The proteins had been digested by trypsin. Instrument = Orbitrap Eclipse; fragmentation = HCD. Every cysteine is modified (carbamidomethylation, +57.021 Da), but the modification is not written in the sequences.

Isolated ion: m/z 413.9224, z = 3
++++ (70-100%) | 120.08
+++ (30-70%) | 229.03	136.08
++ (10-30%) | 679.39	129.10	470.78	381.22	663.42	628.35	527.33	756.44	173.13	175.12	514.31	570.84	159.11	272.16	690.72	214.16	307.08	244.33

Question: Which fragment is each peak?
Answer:
y8++	470.78
y5+	628.35
y9++	527.33
y6+	756.44
y1+	175.12
y4+	514.31
y10++	570.84
a2+	159.11
int(SLA)	272.16

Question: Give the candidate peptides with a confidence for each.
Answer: VSLALKNPNKR (firm, 99%)

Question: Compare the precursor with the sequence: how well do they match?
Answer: The calculated m/z equals 413.9226; accordingly, the error equals -0.4 ppm.

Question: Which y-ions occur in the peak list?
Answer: y1, y4, y5, y6, y8, y9 and y10.

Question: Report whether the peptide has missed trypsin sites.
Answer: The count is 2, after K6 and K10.

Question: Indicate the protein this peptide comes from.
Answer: Vacuolar protein sorting-associated protein 26B (VPS26B, Q4G0F5), residues 50 to 60.